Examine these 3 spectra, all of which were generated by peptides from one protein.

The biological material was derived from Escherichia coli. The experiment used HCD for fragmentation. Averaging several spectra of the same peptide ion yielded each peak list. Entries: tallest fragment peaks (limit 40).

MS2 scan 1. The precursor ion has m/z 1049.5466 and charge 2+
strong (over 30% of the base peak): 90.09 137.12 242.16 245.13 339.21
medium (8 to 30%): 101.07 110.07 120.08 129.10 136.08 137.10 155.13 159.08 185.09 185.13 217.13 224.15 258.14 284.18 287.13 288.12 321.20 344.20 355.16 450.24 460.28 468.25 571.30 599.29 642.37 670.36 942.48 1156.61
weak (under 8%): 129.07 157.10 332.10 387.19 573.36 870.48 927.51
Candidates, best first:
1) K[Label:13C(6)15N(2)]FTGEVSLTGQPFVMEPSK[Label:13C(6)15N(2)] | 99%
Peak identities: 101.07 = imm Q, 120.08 = imm F, 137.12 = y(1)-18, 155.13 = y(1), 224.15 = y(2)-18, 242.16 = y(2), 284.18 = b(2), 287.13 = TGQ internal, 288.12 = TGE internal, 321.20 = y(3)-18, 339.21 = y(3), 344.20 = PFV internal, 387.19 = TGEV internal, 450.24 = y(4)-18, 468.25 = y(4), 571.30 = b(5), 599.29 = y(5), 642.37 = a(6), 670.36 = b(6), 870.48 = b(8), 942.48 = y(8), 1156.61 = b(11)

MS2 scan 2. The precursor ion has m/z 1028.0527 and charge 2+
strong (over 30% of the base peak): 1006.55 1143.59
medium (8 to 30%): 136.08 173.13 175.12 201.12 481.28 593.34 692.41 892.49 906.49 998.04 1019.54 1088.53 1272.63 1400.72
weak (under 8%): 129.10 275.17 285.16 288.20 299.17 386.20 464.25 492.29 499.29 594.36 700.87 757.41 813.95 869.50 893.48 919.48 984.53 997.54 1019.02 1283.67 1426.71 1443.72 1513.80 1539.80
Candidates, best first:
1) TVGQLLK[Carbamyl]EHNAEVTGFIR | 98%
Peak identities: 173.13 = a(2), 175.12 = y(1), 201.12 = b(2), 285.16 = VGQ internal, 288.20 = y(2), 299.17 = GQL internal, 386.20 = b(4), 481.28 = b(5)-18, 492.29 = y(4), 499.29 = b(5), 593.34 = y(5), 594.36 = b(6)-18, 692.41 = y(6), 892.49 = y(8), 893.48 = y(8) iso1, 919.48 = y(16)-17(2+), 1019.54 = precursor-17(2+), 1143.59 = y(10), 1272.63 = y(11), 1426.71 = y(12)-17, 1443.72 = y(12), 1539.80 = y(13)-17

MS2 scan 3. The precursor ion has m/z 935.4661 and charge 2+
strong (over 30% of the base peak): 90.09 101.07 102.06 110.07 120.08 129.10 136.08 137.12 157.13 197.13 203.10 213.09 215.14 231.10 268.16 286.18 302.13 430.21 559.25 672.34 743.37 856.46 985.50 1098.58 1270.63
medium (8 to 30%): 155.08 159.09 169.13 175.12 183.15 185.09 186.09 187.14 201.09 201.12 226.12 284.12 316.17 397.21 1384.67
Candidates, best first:
1) ALTEANGDIELAIENMR[Label:13C(6)15N(4)] | 99%
Peak identities: 102.06 = imm E, 157.13 = a(2), 186.09 = AN internal, 187.14 = LT-28 internal, 197.13 = LT-18 internal, 201.09 = EA internal, 203.10 = TE-28 internal, 213.09 = TE-18 internal, 215.14 = LT internal, 231.10 = TE internal, 268.16 = b(3)-18, 284.12 = TEA-18 internal, 286.18 = b(3), 302.13 = TEA internal, 316.17 = y(2), 397.21 = b(4)-18, 430.21 = y(3), 559.25 = y(4), 672.34 = y(5), 743.37 = y(6), 856.46 = y(7), 985.50 = y(8), 1098.58 = y(9), 1270.63 = y(11), 1384.67 = y(12)

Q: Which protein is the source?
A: Elongation factor Ts (tsf, P0A6P1).

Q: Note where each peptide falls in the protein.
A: ALTEANGDIELAIENMR (26-42), KFTGEVSLTGQPFVMEPSK (222-240), TVGQLLKEHNAEVTGFIR (241-258).

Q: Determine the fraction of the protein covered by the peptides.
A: Sequence coverage is 19% (54 of 283 residues).